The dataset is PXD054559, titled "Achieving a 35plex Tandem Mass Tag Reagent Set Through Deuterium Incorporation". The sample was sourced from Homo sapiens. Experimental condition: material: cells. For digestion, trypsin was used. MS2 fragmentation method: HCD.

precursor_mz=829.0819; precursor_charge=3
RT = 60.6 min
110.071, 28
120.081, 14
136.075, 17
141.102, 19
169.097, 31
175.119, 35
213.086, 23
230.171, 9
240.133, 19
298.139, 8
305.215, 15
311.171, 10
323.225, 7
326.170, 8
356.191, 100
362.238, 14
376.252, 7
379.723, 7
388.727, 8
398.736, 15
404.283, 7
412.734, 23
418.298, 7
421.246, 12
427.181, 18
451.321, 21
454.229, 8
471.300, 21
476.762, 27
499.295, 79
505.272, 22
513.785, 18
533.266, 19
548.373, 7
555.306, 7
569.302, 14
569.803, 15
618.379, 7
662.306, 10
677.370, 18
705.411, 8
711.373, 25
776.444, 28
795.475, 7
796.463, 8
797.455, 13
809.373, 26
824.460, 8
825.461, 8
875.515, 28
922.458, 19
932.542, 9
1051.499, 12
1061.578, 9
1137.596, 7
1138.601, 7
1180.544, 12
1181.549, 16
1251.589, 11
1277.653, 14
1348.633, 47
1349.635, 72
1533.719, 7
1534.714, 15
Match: [+304.2071]-GHPDLQGQPAEEIFESVGDR
Estimated probability: 99%
Mods: a TMTpro tag on the N-terminus | Molecular formula: C101[13C]7H166N28[15N]2O37 | Monoisotopic mass: 2484.2206 Da | Cleavages seen: 15 of 19 | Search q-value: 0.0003 | Protein: Protein ERGIC-53 (LMAN1, P49257) | Organism: Homo sapiens
What each peak is: 110.071 [imm. H] | 120.081 [imm. F] | 141.102 [internal PA-CO] | 169.097 [internal PA] | 175.119 [y1] | 213.086 [internal PD] | 298.139 [internal PAE] | 305.215 [tag ion] | 326.170 [internal PDL] | 356.191 [b4 2+] | 362.238 [b1] | 412.734 [b5 2+] | 427.181 [internal PAEE] | 454.229 [internal PDLQ] | 471.300 [a2] | 476.762 [b6 2+] | 499.295 [b2] | 505.272 [b7 2+] | 533.266 [y5] | 569.302 [b8 2+] | 569.803 [b8 2+ isotope] | 662.306 [y6] | 711.373 [b4] | 796.463 [a5] | 809.373 [y7] | 824.460 [b5] | 825.461 [b5 isotope] | 922.458 [y8] | 1051.499 [y9] | 1137.596 [b8] | 1138.601 [b8 isotope] | 1180.544 [y10] | 1181.549 [y10 isotope] | 1251.589 [y11] | 1348.633 [y12] | 1349.635 [y12 isotope] | 1533.719 [y14]